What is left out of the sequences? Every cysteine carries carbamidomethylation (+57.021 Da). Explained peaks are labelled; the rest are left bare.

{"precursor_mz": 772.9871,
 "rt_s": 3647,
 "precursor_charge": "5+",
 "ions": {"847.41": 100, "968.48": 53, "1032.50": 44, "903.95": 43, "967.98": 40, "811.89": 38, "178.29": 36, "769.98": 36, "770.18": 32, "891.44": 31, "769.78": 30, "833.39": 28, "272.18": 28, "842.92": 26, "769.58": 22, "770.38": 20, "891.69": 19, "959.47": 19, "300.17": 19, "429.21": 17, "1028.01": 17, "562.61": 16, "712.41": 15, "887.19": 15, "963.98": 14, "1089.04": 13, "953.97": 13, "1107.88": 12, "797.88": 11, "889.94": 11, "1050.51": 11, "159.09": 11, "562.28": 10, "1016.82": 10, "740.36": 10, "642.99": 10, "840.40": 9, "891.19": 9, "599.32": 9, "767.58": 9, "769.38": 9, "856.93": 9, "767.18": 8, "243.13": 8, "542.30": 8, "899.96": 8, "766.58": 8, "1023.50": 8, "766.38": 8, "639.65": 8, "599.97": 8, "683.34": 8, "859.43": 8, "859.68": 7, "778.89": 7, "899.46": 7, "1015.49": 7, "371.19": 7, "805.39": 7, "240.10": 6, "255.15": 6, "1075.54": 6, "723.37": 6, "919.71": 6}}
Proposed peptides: unassigned

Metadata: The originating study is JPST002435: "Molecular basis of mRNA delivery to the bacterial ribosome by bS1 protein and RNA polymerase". The biological material was derived from Escherichia coli. Sample details: fraction: peptide SEC fraction 6. The protein sample was treated with trypsin for digestion. Spectra were acquired by HCD fragmentation; the instrument was Orbitrap Fusion Lumos.